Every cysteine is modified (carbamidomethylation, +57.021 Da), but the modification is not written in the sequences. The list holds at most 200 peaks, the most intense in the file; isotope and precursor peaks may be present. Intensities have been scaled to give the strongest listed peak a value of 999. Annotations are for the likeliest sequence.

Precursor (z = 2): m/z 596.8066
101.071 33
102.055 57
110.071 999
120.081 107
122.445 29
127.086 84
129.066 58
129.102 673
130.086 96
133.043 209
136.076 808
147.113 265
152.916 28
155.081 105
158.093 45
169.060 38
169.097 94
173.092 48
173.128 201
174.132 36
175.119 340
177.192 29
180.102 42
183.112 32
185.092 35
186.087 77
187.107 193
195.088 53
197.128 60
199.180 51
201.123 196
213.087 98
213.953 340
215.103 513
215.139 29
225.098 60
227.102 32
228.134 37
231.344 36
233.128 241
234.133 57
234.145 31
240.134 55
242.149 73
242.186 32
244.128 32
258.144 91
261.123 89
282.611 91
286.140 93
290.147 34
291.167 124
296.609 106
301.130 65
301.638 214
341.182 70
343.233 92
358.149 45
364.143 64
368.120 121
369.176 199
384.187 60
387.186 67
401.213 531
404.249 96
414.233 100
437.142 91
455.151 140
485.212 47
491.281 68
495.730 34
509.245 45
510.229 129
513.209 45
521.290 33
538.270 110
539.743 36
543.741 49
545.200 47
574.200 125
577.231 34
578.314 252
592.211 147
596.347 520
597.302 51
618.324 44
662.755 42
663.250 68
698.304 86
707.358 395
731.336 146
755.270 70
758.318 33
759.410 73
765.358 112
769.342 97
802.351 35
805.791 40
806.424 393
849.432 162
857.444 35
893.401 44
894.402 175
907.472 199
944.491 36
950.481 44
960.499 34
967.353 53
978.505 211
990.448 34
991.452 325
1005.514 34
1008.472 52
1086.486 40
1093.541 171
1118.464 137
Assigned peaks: [(147.113, "y1 +K"), (234.145, "y2 +S"), (291.167, "y3 +G"), (404.249, "y4 +L"), (491.281, "y5 +S"), (578.314, "y6 +S"), (707.358, "y7 +E"), (806.424, "y8 +V"), (907.472, "y9 +T"), (978.505, "y10 +A"), (1093.541, "y11 +D"), (215.103, "b2 +VD"), (286.140, "b3 +A"), (387.186, "b4 +T"), (129.102, "y1-H2O"), (130.086, "y1-NH3"), (960.499, "y10-H2O"), (538.270, "y11-H2O^2"), (369.176, "b4-H2O"), (187.107, "a2"), (258.144, "a3"), (102.055, "imm. E")]
Interpretation: VDATVESSLGSK
Estimated confidence: 99%
Modifications: none
Molecular formula: C49H85N13O21
Calculated monoisotopic mass: 1191.5983 Da
Mass error: +0.3 ppm
Explained intensity: 30%
Cleavages seen: 11 of 11
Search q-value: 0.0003

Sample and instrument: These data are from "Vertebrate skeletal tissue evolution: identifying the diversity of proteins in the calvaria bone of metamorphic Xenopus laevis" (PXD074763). The sample comes from Xenopus laevis. Experimental condition: material: calvaria bone (frontoparietal); time: stage NF60 (metamorphic tadpole). Digestion was done with trypsin. Instrument: Q Exactive HF-X. Multiply charged fragments may be listed at their singly charged m/z, since the data were charge-deconvoluted.